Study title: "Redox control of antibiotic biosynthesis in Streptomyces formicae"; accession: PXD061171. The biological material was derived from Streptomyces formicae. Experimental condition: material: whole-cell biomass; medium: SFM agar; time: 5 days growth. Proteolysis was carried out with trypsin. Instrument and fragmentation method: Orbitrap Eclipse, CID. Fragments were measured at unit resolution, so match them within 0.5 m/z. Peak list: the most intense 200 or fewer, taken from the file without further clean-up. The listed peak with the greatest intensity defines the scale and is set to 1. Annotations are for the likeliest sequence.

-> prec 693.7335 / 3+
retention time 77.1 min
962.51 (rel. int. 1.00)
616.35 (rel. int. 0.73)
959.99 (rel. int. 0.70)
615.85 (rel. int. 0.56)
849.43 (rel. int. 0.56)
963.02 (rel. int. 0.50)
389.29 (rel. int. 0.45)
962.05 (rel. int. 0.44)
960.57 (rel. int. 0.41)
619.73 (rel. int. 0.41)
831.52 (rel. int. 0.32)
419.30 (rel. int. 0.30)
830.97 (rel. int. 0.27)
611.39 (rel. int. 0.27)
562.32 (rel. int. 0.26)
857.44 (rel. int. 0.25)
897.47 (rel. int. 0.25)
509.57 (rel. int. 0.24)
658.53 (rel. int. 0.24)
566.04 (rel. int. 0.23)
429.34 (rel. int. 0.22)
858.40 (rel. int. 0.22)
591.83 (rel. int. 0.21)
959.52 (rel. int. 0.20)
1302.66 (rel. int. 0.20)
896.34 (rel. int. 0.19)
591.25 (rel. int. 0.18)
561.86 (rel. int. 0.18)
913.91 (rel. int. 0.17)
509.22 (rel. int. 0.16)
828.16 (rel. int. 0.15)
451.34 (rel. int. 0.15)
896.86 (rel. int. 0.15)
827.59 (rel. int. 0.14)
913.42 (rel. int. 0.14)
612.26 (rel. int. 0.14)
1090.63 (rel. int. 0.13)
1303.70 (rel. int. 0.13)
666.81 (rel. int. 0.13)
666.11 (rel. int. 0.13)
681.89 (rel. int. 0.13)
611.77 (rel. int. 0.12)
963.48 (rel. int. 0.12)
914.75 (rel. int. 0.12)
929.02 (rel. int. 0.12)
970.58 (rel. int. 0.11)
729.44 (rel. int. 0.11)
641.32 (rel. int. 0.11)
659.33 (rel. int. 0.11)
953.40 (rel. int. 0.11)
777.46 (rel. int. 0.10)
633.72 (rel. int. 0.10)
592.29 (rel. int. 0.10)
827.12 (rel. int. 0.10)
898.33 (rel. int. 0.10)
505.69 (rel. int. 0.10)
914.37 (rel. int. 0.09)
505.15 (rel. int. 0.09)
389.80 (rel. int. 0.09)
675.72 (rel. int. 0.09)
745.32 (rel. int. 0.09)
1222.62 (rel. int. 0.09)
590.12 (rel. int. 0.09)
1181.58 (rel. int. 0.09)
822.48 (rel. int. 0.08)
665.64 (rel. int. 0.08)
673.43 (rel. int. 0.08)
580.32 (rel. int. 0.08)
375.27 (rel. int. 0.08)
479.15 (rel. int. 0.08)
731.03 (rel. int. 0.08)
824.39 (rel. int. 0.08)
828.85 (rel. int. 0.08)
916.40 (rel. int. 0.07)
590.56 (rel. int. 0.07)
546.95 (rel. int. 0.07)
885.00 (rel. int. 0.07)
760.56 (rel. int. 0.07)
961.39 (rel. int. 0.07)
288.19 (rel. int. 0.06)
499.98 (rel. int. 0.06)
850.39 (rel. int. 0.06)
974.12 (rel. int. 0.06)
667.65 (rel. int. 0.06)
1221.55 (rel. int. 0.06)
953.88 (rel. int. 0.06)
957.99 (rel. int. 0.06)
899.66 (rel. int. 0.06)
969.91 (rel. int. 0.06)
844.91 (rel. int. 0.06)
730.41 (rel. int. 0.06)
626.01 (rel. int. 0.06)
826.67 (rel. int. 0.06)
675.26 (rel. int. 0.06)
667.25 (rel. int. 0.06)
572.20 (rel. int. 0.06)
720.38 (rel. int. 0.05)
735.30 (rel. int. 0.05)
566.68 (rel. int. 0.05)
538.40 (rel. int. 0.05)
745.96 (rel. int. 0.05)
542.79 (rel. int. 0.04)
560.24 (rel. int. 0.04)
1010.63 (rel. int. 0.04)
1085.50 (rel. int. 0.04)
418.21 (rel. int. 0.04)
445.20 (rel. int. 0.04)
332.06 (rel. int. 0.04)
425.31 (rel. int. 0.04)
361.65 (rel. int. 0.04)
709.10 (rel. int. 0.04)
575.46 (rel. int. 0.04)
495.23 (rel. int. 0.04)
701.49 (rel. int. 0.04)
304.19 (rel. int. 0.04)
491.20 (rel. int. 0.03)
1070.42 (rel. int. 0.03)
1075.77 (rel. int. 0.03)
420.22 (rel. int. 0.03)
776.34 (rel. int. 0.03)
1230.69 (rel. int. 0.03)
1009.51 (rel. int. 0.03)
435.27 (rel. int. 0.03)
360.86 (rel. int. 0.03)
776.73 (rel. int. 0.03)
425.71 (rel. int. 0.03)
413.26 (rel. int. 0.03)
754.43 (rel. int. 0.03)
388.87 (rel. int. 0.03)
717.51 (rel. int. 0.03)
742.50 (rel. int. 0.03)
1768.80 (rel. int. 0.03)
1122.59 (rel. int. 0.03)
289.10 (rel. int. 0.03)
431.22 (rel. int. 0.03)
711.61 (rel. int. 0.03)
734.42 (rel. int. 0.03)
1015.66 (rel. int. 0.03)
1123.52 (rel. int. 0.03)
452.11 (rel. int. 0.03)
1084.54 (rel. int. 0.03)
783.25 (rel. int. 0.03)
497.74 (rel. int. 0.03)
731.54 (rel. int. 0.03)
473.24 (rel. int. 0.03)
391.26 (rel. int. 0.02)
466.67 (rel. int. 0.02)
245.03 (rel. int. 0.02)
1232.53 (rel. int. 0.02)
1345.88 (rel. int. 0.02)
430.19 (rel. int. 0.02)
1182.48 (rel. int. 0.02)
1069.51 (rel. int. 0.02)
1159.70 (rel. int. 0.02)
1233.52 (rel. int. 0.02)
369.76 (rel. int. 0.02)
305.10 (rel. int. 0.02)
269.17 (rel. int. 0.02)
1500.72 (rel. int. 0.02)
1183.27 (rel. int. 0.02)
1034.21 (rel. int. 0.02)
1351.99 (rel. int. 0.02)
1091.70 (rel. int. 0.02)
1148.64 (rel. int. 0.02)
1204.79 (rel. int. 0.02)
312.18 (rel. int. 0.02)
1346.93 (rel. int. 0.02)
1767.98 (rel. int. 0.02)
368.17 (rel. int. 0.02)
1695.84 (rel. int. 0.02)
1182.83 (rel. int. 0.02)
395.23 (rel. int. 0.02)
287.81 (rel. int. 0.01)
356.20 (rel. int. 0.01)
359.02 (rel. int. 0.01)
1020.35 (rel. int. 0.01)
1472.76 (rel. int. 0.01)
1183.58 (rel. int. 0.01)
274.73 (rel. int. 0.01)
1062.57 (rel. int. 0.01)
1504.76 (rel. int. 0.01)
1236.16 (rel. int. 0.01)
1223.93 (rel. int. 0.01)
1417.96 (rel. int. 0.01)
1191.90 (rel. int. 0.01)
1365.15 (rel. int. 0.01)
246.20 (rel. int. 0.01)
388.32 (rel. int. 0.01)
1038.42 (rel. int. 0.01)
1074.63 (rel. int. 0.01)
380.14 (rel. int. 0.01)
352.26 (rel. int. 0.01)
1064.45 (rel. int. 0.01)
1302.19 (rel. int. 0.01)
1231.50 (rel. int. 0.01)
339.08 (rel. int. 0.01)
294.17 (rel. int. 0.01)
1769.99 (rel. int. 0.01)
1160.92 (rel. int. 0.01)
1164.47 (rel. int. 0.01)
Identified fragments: 451.34 is y1 +K(+304.21) | 720.38 is y3 +LR | 777.46 is y4 +G | 389.29 is y4++ | 1159.70 is y8 | 580.32 is y8++ | 1230.69 is y9 +A | 616.35 is y9++ | 1345.88 is y10 +D | 673.43 is y10++ | 709.10 is y11++ +A | 830.97 is y13++ +PF | 419.30 is b1 +(+304.21)-N | 734.42 is b4 +PFA | 849.43 is b5 +D | 1090.63 is b8 +AGL | 1302.66 is b10 +PD | 959.52 is b7-H2O | 391.26 is a1 | 420.22 is b1 iso1 | 850.39 is b5 iso1 | 1091.70 is b8 iso1 | 1231.50 is y9 iso1 | 1303.70 is b10 iso1 | 1346.93 is y10 iso1
Rank 1: (+304.21)-NPFADAGLPDGLRK(+304.21)
Estimated confidence: secure, 99%
PTMs: a TMTpro tag on the N-terminus and a TMTpro tag on K14
Monoisotopic mass: 2078.1770 Da
Mass error: +0.8 ppm
Explained intensity: 20%
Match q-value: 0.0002
Protein's organism: Streptomyces formicae
Order taken from the database: P2-F3, G7-L8, P9-D10, L12-R13